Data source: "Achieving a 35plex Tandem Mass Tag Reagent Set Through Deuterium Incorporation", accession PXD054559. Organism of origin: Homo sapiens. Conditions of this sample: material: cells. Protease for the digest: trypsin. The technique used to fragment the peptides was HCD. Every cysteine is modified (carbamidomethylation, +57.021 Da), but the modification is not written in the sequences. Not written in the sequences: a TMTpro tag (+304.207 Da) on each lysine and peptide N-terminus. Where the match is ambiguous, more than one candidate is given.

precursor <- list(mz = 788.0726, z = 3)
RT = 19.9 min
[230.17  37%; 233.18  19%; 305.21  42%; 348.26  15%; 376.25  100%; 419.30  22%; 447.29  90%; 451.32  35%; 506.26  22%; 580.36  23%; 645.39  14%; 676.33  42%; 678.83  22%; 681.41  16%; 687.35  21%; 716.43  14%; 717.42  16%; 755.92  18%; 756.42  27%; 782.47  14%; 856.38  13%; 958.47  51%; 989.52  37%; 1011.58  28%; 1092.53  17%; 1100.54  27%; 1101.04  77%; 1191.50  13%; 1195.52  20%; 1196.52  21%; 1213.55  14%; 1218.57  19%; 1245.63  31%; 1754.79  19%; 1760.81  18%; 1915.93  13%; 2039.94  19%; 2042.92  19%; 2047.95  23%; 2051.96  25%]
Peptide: AAPTAASDQPDSAATTEK plus a sodium ion in place of a proton (+21.982 Da), site not determined, probability 0.90
Peak labels: [(451.32, "y1"), (580.36, "y2"), (681.41, "y3"), (782.47, "y4"), (1245.63, "y9"), (687.35, "y10 2+"), (1915.93, "y16"), (958.47, "y16 2+"), (376.25, "b1"), (447.29, "b2"), (645.39, "b4"), (716.43, "b5"), (989.52, "b8"), (678.83, "y10-NH3 2+"), (348.26, "a1"), (419.30, "a2"), (305.21, "tag ion")]